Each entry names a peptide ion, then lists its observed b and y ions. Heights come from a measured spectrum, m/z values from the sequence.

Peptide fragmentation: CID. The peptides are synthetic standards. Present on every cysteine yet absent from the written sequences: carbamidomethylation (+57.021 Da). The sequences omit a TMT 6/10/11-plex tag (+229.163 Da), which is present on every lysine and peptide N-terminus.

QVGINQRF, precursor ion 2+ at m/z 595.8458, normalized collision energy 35
322.187 <0.042> [y2]
358.229 <0.583> [b1]
450.246 <0.083> [y3]
457.297 <0.375> [b2]
513.306 <1.000> [b7 2+]
514.319 <0.500> [b3]
564.289 <0.208> [y4]
627.403 <0.500> [b4]
677.373 <0.042> [y5]
734.394 <0.500> [y6]
741.446 <0.375> [b5]
833.463 <0.583> [y7]
869.504 <0.208> [b6]

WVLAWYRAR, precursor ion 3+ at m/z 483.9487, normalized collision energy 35
175.119 <0.190> [y1]
246.156 <0.143> [y2]
283.164 <0.071> [y4 2+]
376.204 <0.238> [y5 2+]
402.257 <0.071> [y3]
411.722 <0.143> [y6 2+]
416.250 <0.214> [b1]
468.264 <0.214> [y7 2+]
515.318 <0.810> [b2]
517.798 <0.238> [y8 2+]
565.320 <0.214> [y4]
602.845 <0.881> [b7 2+]
628.402 <0.714> [b3]
638.364 <0.452> [b8 2+]
699.439 <1.000> [b4]
751.400 <0.095> [y5]
822.437 <0.071> [y6]
885.518 <0.095> [b5]
1048.582 <0.024> [b6]

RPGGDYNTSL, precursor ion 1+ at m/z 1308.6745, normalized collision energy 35
386.271 <0.070> [b1]
540.346 <0.020> [b3]
597.288 <0.030> [y5]
712.315 <1.000> [y6]
875.457 <0.030> [b6]
923.411 <0.180> [y9]
989.500 <0.070> [b7]
1090.548 <0.040> [b8]
1177.580 <0.100> [b9]

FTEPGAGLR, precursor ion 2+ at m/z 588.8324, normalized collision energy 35
175.119 <0.030> [y1]
345.224 <0.010> [y3]
377.239 <0.120> [b1]
416.262 <0.020> [y4]
478.286 <0.090> [b2]
570.336 <1.000> [y6]
607.329 <0.710> [b3]
699.378 <0.040> [y7]
761.403 <0.040> [b5]
800.426 <0.200> [y8]
832.440 <0.110> [b6]
889.462 <0.140> [b7]
1002.546 <0.110> [b8]

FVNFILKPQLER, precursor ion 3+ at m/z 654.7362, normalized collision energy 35
377.239 <0.130> [b1]
417.246 <0.026> [y3]
476.307 <0.130> [b2]
500.311 <0.104> [y6 2+]
545.304 <0.013> [y4]
556.853 <0.143> [y7 2+]
590.350 <0.195> [b3]
613.395 <0.104> [y8 2+]
642.357 <0.624> [y5]
660.926 <0.325> [b7 2+]
686.929 <0.065> [y9 2+]
709.452 <0.052> [b8 2+]
737.418 <0.273> [b4]
743.951 <0.143> [y10 2+]
773.482 <0.130> [b9 2+]
793.485 <0.286> [y11 2+]
830.024 <0.143> [b10 2+]
850.502 <0.169> [b5]
894.545 <1.000> [b11 2+]
963.586 <0.117> [b6]
999.615 <0.078> [y6]
1112.699 <0.117> [y7]
1225.783 <0.026> [y8]
1320.844 <0.026> [b7]

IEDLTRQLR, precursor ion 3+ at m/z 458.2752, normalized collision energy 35
175.119 <0.030> [y1]
343.254 <0.020> [b1]
393.751 <1.000> [y6 2+]
416.262 <0.030> [y3]
451.264 <0.070> [y7 2+]
472.297 <0.040> [b2]
479.282 <0.020> [b6 2+]
515.786 <0.020> [y8 2+]
543.311 <0.050> [b7 2+]
587.324 <0.420> [b3]
599.853 <0.100> [b8 2+]
700.408 <0.040> [b4]